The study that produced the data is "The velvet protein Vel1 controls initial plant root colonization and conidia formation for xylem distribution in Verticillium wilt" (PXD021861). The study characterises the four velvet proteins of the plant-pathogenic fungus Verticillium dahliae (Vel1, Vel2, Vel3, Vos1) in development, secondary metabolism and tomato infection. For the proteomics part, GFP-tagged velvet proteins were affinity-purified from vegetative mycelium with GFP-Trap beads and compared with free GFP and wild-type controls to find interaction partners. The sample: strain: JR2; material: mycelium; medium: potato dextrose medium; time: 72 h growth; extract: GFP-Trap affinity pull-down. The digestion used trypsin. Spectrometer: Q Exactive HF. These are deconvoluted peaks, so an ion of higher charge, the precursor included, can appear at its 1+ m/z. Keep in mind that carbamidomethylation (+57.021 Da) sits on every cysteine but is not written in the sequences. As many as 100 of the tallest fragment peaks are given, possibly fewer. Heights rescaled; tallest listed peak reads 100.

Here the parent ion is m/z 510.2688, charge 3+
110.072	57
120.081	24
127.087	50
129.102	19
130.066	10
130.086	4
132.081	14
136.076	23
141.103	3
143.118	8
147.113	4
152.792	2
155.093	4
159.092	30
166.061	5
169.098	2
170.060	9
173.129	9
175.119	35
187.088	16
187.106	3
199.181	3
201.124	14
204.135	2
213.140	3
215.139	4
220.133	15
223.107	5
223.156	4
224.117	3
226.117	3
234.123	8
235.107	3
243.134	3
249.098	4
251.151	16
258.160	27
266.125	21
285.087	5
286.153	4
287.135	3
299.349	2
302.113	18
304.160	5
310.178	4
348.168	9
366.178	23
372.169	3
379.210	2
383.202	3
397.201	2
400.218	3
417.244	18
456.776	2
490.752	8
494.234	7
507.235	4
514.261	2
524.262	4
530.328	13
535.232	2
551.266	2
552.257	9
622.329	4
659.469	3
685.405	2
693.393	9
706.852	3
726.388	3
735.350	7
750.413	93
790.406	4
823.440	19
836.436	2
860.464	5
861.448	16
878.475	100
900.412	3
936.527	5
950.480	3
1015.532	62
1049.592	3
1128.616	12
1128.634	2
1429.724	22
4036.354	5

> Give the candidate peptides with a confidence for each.
VWDIHQGYLLER
Match confidence: 99%

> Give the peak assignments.
110.072 Imm-H
136.076 Imm-Y
159.092 Imm-W
175.119 y1
215.139 int LE-CO
223.156 int IH-CO
243.134 int LE
251.151 int IH
258.160 a2
266.125 int HQ
286.153 b2
287.135 y2-NH3
302.113 int WD
304.160 y2
366.178 int DIH
379.210 int IHQ
400.218 y3-NH3
417.244 y3
494.234 int DIHQ
514.261 b4
530.328 y4
552.257 int WDIH
622.329 y10(2+)
693.393 y5
706.852 y11-NH3(2+)
750.413 y6
860.464 y7-H2O
861.448 y7-NH3
878.475 y7
1015.532 y8
1128.616 y9
1429.724 y11

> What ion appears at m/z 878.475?
For m/z 878.475, the assignment is y7: the last 7 residues (QGYLLER), charge 1+.

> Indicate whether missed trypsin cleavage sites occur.
There are none.

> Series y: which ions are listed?
y1, y2, y3, y4, y5, y6, y7, y8, y9, y10 and y11.